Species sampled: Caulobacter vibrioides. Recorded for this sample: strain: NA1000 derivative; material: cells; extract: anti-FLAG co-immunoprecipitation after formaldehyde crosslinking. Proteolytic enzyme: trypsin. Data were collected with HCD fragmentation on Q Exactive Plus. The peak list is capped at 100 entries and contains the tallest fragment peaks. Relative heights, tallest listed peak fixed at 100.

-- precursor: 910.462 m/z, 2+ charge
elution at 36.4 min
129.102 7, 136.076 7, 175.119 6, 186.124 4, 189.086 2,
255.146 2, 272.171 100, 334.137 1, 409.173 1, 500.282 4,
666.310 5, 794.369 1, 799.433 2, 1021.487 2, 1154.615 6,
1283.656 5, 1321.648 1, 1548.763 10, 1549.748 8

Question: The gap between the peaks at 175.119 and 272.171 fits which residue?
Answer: The observed gap, 97.052, agrees with the residue mass of proline (P), 97.053.

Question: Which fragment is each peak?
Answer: 175.119 = y1, 272.171 = y2, 500.282 = y4, 799.433 = y7, 1154.615 = y11, 1283.656 = y12, 189.086 = b2, 409.173 = b4, 666.310 = b6, 794.369 = b8, 1021.487 = b10, 1548.763 = b15, 255.146 = y2-NH3, 334.137 = b3-H2O, 186.124 = int. GK, 136.076 = Imm-Y

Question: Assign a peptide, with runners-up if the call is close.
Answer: STYGKEGANLALDIDPR [99%]

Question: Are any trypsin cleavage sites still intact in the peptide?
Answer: Cleavage was missed after K5, for a total of 1.

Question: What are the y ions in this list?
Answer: y1, y2, y4, y7, y11 and y12.